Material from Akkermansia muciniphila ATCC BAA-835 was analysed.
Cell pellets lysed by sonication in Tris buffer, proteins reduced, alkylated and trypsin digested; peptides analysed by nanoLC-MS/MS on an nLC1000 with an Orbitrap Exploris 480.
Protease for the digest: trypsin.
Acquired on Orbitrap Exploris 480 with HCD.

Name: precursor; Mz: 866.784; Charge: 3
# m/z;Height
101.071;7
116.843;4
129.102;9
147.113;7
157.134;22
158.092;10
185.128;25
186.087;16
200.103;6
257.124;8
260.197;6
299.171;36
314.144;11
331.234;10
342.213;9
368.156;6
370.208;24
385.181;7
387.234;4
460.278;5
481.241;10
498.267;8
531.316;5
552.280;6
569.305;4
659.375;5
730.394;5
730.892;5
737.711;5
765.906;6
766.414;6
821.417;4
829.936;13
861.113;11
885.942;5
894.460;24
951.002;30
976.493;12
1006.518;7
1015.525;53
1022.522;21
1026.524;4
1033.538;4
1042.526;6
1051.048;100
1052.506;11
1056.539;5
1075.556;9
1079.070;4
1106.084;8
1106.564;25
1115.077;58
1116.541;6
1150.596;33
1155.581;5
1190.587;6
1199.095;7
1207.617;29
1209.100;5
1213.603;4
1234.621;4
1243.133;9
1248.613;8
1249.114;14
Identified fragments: y1 at 147.11, y2 at 260.20, y3 at 331.23, y4 at 460.28, y5 at 531.32, y6 at 659.38, y9 at 976.49, y10 at 1075.56, y11 at 1190.59, y13^2 at 730.39, y14^2 at 765.91, y15^2 at 829.94, y16^2 at 894.46, y17^2 at 951.00, y18^2 at 1015.53, y19^2 at 1051.05, y20^2 at 1115.08, y21^2 at 1150.60, y22^2 at 1207.62, y23^2 at 1243.13, b2 at 185.13, b3 at 299.17, b4 at 370.21, b5 at 498.27, b6 at 569.31, y1-18 at 129.10, y15-17^2 at 821.42, y16-17^2 at 885.94, y18-18^2 at 1006.52, y19-17^2 at 1042.53, y20-17^2 at 1106.56, y22-17^2 at 1199.10, y23-17^2 at 1234.62, b5-17 at 481.24, b6-17 at 552.28, a2 at 157.13, a4 at 342.21, prec-17^3 at 861.11, int AN-28 at 158.09, int AN at 186.09, int AQ at 200.10, int ANA at 257.12, int NAQ at 314.14, int ANAQ at 385.18, imm Q at 101.07, y13^2+i at 730.89, y14^2+i at 766.41
Sequence: LANAQAELEQARLDVSTEQAEALK
Match confidence: 99%
Modifications: none
Elemental formula: C109H184N32O41
Share of listed intensity explained: 86%
Cleavages seen: 20 of 23
Protein: Efflux transporter, RND family, MFP subunit (Amuc_1939, B2UNN6)
Protein positions: 116-139
Protein's organism: Akkermansia muciniphila
Observed mass: 2597.330 Da
Stretches of unproven order: R12-L13, S16-E18